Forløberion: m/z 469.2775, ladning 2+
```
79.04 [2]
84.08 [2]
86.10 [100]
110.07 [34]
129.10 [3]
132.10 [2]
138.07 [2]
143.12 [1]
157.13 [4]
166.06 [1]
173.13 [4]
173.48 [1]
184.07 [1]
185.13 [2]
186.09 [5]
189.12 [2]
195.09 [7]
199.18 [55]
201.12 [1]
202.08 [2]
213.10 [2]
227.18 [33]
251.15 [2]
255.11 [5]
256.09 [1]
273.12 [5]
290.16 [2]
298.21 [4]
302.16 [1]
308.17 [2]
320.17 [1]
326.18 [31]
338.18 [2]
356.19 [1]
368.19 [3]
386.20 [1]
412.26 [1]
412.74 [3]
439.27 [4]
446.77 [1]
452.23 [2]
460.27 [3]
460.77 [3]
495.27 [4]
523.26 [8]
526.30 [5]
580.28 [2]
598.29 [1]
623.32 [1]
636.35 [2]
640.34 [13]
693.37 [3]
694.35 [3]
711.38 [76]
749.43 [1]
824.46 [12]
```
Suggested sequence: LLANSIHGL, 99%
PTMs: none; Chemical formula: C42H72N12O12; Calculated monoisotopic mass: 936.5393 Da; Matched intensity: 92%; Backbone bonds with an ion: 8 of 8; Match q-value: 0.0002; Protein match: Inositol polyphosphate-4-phosphatase type I A (INPP4A, Q96PE3); Location: 466-474
Explained peaks: [(86.10, "L/I immonium"), (110.07, "H immonium"), (132.10, "y1"), (157.13, "internal-LA-CO"), (173.13, "internal-SI-CO"), (184.07, "internal-NS-H2O"), (185.13, "internal-LA"), (186.09, "internal-AN"), (189.12, "y2"), (195.09, "internal-HG"), (199.18, "a2"), (201.12, "internal-SI"), (202.08, "internal-NS"), (227.18, "b2"), (251.15, "internal-IH"), (255.11, "internal-ANS-H2O"), (273.12, "internal-ANS"), (298.21, "b3"), (308.17, "y3-H2O"), (320.17, "internal-SIH-H2O"), (326.18, "y3"), (338.18, "internal-SIH"), (356.19, "y7^2+"), (386.20, "internal-LANS"), (412.26, "b4"), (412.74, "y8^2+"), (439.27, "y4"), (452.23, "internal-NSIH"), (460.27, "prec-H2O^2+"), (460.77, "prec-NH3^2+"), (526.30, "y5"), (623.32, "y6-NH3"), (640.34, "y6"), (693.37, "y7-H2O"), (694.35, "y7-NH3"), (711.38, "y7"), (749.43, "b7"), (824.46, "y8")]

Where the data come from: In terms of species, the sample is from Homo sapiens. Recorded for this sample: run type: fraction series; strain: SK-N-MC expressing HLA-A*02:01; material: cells; health: Ewing sarcoma; treatment: interferon gamma; dose: 100 IU/mL; time: 24 h; extract: HLA class I peptides (bb7.2 immunoprecipitation); fraction: 1. Protease digestion: not performed. Note that the data were acquired on Orbitrap Fusion with HCD fragmentation.